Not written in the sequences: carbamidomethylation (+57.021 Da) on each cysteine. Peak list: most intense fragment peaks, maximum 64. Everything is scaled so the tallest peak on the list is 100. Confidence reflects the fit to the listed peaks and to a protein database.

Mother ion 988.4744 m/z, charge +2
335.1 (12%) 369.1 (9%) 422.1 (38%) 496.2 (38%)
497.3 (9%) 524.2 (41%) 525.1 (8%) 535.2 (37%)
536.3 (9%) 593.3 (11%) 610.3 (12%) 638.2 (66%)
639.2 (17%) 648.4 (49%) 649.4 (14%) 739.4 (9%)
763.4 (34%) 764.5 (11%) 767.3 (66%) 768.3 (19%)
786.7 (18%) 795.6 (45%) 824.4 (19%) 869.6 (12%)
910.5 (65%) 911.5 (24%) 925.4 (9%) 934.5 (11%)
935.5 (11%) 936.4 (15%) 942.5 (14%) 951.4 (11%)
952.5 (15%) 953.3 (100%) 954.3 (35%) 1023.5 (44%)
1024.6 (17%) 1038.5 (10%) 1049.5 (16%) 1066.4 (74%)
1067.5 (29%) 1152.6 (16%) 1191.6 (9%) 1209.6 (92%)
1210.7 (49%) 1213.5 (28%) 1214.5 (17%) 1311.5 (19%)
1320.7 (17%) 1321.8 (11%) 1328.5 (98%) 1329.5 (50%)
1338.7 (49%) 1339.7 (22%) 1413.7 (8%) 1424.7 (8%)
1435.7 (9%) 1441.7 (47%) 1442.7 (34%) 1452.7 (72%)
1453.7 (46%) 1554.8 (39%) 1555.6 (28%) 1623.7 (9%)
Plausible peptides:
#1 (-17.03)-QQFHNEGEIFDILSTSK 99%
PTMs: cyclisation to pyroglutamate on the N-terminus
Formula: C88H130N22O30
Mass error: +1.0 ppm
Matched intensity: 92%
Cleavages seen: 12 of 16
From protein: Rho-GTPase-activating protein RGD2 (RGD2, P43556)
Position in protein: 535-551
Species: Saccharomyces cerevisiae
Stretches of unproven order: Q1-F3, T15-K17
Fragment annotation:
m/z 335.1: y3
m/z 369.1: b3-H2O
m/z 422.1: y4
m/z 496.2: a4
m/z 524.2: b4
m/z 525.1: b4 isotope
m/z 535.2: y5
m/z 536.3: y5 isotope
m/z 610.3: a5
m/z 638.2: b5
m/z 639.2: b5 isotope
m/z 648.4: y6
m/z 649.4: y6 isotope
m/z 739.4: a6
m/z 763.4: y7
m/z 764.5: y7 isotope
m/z 767.3: b6
m/z 768.3: b6 isotope
m/z 795.6: y14++
m/z 824.4: b7
m/z 910.5: y8
m/z 911.5: y8 isotope
m/z 936.4: b8-NH3
m/z 953.3: b8
m/z 954.3: b8 isotope
m/z 1023.5: y9
m/z 1024.6: y9 isotope
m/z 1066.4: b9
m/z 1067.5: b9 isotope
m/z 1152.6: y10
m/z 1191.6: y11-H2O
m/z 1209.6: y11
m/z 1210.7: y11 isotope
m/z 1213.5: b10
m/z 1214.5: b10 isotope
m/z 1311.5: b11-NH3
m/z 1320.7: y12-H2O
m/z 1321.8: y12-H2O isotope
m/z 1328.5: b11
m/z 1329.5: b11 isotope
m/z 1338.7: y12
m/z 1339.7: y12 isotope
m/z 1413.7: a12
m/z 1424.7: b12-NH3
m/z 1435.7: y13-NH3
m/z 1441.7: b12
m/z 1442.7: b12 isotope
m/z 1452.7: y13
m/z 1453.7: y13 isotope
m/z 1554.8: b13
m/z 1555.6: b13 isotope
m/z 1623.7: b14-H2O

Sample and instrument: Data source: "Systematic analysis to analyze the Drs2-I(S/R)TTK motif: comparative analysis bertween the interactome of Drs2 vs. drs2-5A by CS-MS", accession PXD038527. Biological source: Saccharomyces cerevisiae. The study examines which proteins bind the ISTTK motif in the N-terminal tail of the yeast flippase Drs2. GFP pull-downs after in vivo DSSO crosslinking compare the interactome of Drs2-GFP with that of the drs2-5A-GFP mutant (ISTTK replaced by AAAAA). Recorded for this sample: material: cells; treatment: DSSO crosslinking 2.5 mM; extract: GFP-Trap pull-down. Protease used: trypsin. Instrument and fragmentation method: LTQ Orbitrap Velos, CID. Fragments were measured at unit resolution, so match them within 0.5 m/z.